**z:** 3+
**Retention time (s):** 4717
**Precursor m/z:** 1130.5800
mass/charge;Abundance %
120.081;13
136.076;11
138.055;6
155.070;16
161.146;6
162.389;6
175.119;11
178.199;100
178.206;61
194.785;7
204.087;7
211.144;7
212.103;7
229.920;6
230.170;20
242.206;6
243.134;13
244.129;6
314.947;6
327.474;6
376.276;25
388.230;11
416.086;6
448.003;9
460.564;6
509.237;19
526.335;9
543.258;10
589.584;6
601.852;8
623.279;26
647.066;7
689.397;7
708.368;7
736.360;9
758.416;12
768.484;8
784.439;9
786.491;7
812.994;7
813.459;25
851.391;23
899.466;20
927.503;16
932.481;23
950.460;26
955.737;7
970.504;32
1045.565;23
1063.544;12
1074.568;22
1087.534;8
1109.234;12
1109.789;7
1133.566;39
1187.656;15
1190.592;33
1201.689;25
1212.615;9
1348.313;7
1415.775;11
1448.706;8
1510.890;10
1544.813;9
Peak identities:
175.119,y1
388.230,y4
813.459,y8
927.503,y9
1074.568,y10
1187.656,y11
1415.775,y13
1544.813,y14
784.439,b5
899.466,b6
970.504,b7
1133.566,b8
1190.592,b9
543.258,int. PPSNF
120.081,imm F
136.076,imm Y
230.170,cleaved tag
ID: (+229.16)-PQDLTDAYGPPSNFLEIDIFNPQTVGVGR
Probability correct: 0.90
Modifications: a TMT 6/10/11-plex tag on the N-terminus
Calculated monoisotopic mass: 3388.7142 Da
Error: +1.2 ppm
Cleavages seen: 13 of 28
Protein: Sorting nexin-12 (Snx12, O70493)
Location: 16-44
Taxon: Mus musculus
Measured neutral mass: 3388.718 Da

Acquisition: The sample was sourced from Mus musculus. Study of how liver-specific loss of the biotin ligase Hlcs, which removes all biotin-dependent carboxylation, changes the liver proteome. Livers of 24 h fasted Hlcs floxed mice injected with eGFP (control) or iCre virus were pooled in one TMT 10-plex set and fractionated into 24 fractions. The sample: run type: fraction series; material: liver; genotype: Hlcs floxed; time: 24 h fasted; tmt mix: eGFP-injected control and iCre-injected Hlcs liver knockout; fraction: 7. Cleaved with trypsin. The measurements used Orbitrap Fusion Lumos as the mass spectrometer and HCD for fragmentation.